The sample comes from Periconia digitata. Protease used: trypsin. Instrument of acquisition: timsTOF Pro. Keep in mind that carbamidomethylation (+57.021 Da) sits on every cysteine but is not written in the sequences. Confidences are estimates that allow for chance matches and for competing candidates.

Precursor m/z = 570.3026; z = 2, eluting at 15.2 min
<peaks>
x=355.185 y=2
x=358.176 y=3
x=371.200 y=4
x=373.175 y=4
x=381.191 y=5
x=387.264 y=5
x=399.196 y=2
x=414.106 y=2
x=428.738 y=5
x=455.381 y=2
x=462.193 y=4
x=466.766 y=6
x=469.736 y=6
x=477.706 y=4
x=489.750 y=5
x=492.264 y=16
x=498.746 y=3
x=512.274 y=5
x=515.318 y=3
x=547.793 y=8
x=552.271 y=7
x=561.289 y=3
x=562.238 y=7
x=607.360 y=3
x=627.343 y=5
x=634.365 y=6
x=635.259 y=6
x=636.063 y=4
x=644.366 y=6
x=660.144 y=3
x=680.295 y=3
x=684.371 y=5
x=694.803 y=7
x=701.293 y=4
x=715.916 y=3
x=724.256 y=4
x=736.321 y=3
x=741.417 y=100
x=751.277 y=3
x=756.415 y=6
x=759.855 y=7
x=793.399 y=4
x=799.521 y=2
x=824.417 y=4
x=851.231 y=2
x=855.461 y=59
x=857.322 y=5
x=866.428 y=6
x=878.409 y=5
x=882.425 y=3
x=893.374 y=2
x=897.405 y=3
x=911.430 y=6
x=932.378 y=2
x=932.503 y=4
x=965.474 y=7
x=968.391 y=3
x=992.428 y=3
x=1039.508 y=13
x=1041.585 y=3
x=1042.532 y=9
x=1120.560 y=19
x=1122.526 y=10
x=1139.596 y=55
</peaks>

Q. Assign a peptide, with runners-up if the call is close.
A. VGQNPEQVLR
Assignment confidence: 95%
Alternatives: none

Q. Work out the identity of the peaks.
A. {"741.417": "y6", "855.461": "y7", "492.264": "y8²⁺", "644.366": "y5", "381.191": "b4-H2O", "627.343": "y5-NH3", "387.264": "y3", "371.200": "a4", "515.318": "y4", "736.321": "b7-NH3", "399.196": "b4"}

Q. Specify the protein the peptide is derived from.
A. Programmed cell death protein 2 C-terminal domain-containing protein (PDIGIT_LOCUS11563, A0A9W4XRY1), residues 312 to 321.

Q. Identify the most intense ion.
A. m/z 741.417 corresponds to y6, i.e. the last 6 residues (PEQVLR), charge 1+.